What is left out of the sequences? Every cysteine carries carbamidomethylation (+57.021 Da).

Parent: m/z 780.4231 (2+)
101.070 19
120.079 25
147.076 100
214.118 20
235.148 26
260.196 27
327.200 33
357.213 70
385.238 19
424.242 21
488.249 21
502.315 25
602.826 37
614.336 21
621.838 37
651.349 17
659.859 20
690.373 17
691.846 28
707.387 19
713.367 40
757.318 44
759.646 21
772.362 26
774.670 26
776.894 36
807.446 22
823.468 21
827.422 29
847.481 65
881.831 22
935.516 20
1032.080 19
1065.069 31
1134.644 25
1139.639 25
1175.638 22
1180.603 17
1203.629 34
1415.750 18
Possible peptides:
1. YRFPAVLPQMPLQ (60%)
2. anything else (40%)
Observed mass: 1558.832 Da
Fragment ions: 147.08 (y1); 357.21 (y3); 488.25 (y4); 713.37 (y6); 847.48 (b7); 424.24 (b7^2); 1203.63 (b10); 707.39 (b12^2); 690.37 (y12-NH3^2); 1175.64 (a10); 101.07 (imm Q); 120.08 (imm F)

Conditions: Enzyme used for proteolysis: trypsin. For these spectra the fragmentation method was CID.